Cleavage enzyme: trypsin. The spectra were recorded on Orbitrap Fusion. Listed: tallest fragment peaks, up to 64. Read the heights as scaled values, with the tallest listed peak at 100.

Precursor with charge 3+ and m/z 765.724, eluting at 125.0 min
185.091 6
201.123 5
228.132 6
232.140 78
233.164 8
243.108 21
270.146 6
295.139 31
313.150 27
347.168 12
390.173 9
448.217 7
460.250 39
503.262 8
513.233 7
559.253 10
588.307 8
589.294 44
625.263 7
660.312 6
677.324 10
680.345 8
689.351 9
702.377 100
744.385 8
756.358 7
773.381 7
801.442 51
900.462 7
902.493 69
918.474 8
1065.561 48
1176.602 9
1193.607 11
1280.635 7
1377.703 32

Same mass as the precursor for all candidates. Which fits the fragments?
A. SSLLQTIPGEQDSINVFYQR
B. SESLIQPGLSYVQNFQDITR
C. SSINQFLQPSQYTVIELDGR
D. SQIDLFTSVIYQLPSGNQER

The answer is C.

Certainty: firm, 99%
Fragment ions: int(PS) at 185.091 | int(SI) at 201.123 | int(IN) at 228.132 | y2 at 232.140 | int(NQ) at 243.108 | b3-H2O at 270.146 | int(QPS-H2O) at 295.139 | int(QPS) at 313.150 | y3 at 347.168 | y4 at 460.250 | int(INQF) at 503.262 | b5-NH3 at 513.233 | y10-H2O^2 at 588.307 | y5 at 589.294 | b6 at 677.324 | y12-H2O^2 at 680.345 | y12^2 at 689.351 | y6 at 702.377 | y13-H2O^2 at 744.385 | b7-NH3 at 773.381 | y7 at 801.442 | b8-H2O at 900.462 | y8 at 902.493 | b8 at 918.474 | y9 at 1065.561 | y10-NH3 at 1176.602 | y10 at 1193.607 | y11 at 1280.635 | y12 at 1377.703